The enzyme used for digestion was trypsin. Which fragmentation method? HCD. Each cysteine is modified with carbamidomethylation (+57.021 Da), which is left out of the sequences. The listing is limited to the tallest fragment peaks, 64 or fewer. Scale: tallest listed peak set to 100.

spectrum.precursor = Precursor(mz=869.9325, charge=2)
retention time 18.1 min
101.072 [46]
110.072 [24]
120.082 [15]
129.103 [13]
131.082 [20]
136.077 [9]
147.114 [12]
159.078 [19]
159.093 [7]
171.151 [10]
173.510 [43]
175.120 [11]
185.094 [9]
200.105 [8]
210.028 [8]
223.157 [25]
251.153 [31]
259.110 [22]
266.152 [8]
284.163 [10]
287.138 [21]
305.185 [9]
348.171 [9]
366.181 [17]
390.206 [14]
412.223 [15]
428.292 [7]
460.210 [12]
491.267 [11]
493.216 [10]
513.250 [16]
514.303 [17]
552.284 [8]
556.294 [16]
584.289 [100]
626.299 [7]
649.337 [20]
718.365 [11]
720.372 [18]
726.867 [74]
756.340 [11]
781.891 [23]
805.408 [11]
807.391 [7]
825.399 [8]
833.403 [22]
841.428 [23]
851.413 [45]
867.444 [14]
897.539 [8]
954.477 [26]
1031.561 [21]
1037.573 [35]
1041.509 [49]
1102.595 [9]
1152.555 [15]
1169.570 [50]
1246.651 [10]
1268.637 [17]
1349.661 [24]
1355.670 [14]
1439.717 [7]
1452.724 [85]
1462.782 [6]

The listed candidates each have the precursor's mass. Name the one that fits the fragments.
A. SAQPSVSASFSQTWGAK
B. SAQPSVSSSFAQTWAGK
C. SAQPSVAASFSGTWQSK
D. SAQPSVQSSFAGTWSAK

D, i.e. SAQPSVQSSFAGTWSAK. Count of matched b and y ions: 8 for A, 8 for B, 9 for C and 15 for D.

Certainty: almost certain
Fragment ions: 147.114 [y1], 305.185 [y3], 491.267 [y4], 649.337 [y6], 720.372 [y7], 867.444 [y8], 954.477 [y9], 1041.509 [y10], 1169.570 [y11], 1268.637 [y12], 1355.670 [y13], 1452.724 [y14], 726.867 [y14^2], 159.078 [b2], 287.138 [b3], 129.103 [y1-H2O], 781.891 [y15-H2O^2], 366.181 [b4-H2O], 552.284 [b6-H2O], 131.082 [a2], 185.094 [internal PS], 200.105 [internal AQ], 266.152 [internal PSV-H2O], 284.163 [internal PSV], 412.223 [internal QPSV], 101.072 [immonium Q], 120.082 [immonium F], 159.093 [immonium W]